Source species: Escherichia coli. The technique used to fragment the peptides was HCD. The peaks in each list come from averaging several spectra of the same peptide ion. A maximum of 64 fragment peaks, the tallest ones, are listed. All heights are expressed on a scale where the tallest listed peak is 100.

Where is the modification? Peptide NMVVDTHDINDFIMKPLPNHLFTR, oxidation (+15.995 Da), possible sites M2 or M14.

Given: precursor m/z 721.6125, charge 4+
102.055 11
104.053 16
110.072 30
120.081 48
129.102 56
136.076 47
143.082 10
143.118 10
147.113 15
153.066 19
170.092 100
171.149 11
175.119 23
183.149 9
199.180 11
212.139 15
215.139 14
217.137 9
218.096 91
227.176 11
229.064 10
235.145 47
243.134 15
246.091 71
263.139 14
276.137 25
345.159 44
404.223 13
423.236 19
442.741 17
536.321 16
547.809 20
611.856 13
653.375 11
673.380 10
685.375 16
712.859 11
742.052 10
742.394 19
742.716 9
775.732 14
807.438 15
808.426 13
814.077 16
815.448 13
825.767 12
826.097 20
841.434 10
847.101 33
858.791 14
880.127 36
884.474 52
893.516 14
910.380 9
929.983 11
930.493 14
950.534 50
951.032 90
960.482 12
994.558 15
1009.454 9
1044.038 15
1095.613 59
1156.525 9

The site is M14, that is, NMVVDTHDINDFIM(+15.99)KPLPNHLFTR. Take b2 at 246.091, b3 at 345.159 and y22^3 at 880.127: this evidence fits M14 and not M2.

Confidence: 99%
Fragment annotation:
104.053: imm(M)
110.072: imm(H)
120.081: imm(F)
175.119: y1
218.096: a2
229.064: b2-NH3
246.091: b2
276.137: int M(+15.99)K
345.159: b3
423.236: y3
442.741: y7^2
536.321: y4
547.809: y9^2
611.856: y10^2
653.375: y11-CH4SO^2
673.380: y5
685.375: y11^2
742.052: y18^3
742.394: y18^3 13C
775.732: y19^3
814.077: y20^3
815.448: y13^2
847.101: y21^3
880.127: y22^3
884.474: y7
929.983: y15^2
930.493: y15^2 13C
1044.038: y17^2